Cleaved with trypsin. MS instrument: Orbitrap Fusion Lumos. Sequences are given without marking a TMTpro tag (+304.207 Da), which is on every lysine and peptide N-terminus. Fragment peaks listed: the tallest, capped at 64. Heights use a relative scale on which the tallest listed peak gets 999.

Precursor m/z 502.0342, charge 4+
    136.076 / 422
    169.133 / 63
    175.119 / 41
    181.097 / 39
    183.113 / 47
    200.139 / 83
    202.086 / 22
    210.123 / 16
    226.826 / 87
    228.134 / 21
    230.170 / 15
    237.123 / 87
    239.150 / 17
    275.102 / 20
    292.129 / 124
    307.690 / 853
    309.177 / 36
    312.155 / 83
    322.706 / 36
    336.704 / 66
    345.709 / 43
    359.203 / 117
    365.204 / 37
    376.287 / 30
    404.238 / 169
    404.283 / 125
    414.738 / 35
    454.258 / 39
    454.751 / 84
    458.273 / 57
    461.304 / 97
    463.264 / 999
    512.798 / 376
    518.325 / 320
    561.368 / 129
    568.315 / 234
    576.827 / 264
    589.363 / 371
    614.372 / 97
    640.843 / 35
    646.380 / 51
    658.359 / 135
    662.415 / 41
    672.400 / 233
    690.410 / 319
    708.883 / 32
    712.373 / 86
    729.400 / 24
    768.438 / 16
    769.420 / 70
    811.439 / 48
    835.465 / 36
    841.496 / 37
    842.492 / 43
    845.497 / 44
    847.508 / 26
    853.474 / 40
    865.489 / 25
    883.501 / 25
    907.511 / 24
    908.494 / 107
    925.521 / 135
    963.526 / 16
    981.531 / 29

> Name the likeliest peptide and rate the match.
VGGATYQVPVDVRPSR
Confidence: 99%
Other possibilities: none

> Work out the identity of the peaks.
mz,ion
136.076,Y immonium
175.119,y1
200.139,int QV-CO
228.134,int QV
292.129,int YQ
307.690,y5^2
309.177,y8^3
312.155,int PVD
359.203,y3
365.204,y6^2
376.287,a1
404.283,b1
414.738,y7^2
454.258,y8-H2O^2
454.751,y8-NH3^2
461.304,b2
463.264,y8^2
512.798,y9^2
518.325,b3
561.368,a4
568.315,y10-NH3^2
576.827,y10^2
589.363,b4
614.372,y5
658.359,y11^2
662.415,a5
672.400,b5-H2O
690.410,b5
708.883,y12^2
712.373,y6-NH3
729.400,y6
811.439,y7-NH3
835.465,b6-H2O
853.474,b6
907.511,y8-H2O
908.494,y8-NH3
925.521,y8
963.526,b7-H2O
981.531,b7

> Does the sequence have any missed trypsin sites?
No.